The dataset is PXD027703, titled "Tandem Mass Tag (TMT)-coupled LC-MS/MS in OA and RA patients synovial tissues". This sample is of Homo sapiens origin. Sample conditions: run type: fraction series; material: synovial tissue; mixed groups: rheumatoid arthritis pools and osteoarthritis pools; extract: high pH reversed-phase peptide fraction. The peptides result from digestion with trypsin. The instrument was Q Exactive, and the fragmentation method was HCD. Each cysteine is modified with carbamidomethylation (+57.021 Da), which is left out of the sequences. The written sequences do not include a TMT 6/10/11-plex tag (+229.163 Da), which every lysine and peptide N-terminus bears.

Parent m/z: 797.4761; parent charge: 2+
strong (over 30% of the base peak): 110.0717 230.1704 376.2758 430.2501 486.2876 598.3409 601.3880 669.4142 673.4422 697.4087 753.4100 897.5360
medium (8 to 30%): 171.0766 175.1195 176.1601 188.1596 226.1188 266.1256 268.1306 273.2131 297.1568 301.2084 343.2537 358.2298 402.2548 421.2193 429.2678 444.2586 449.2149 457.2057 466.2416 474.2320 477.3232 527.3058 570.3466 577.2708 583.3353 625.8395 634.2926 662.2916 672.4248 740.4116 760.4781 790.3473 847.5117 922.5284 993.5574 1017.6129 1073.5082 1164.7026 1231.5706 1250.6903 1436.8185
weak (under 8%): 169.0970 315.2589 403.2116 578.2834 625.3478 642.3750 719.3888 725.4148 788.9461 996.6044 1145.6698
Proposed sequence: AEPAVPQAPQK (0.99)
Chemical formula: C66[13C]8H122N16[15N]2O20 | Theoretical neutral mass: 1592.9292 Da | Error: +5.3 ppm | Intensity explained: 49% | Bonds covered: 8 of 10 | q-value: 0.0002 | From protein: Myosin light chain 6B (MYL6B, P14649) | Protein's organism: Homo sapiens
Identified fragments: y1 = 376.2758 | y3 = 601.3880 | y4 = 672.4248 | y6 = 897.5360 | y7 = 996.6044 | y9 = 1164.7026 | b1 = 301.2084 | b2 = 430.2501 | b3 = 527.3058 | b4 = 598.3409 | b5 = 697.4087 | b7 = 922.5284 | b8 = 993.5574 | a1 = 273.2131 | a2 = 402.2548 | a4 = 570.3466 | a5 = 669.4142 | PQA internal = 297.1568 | whole tag = 230.1704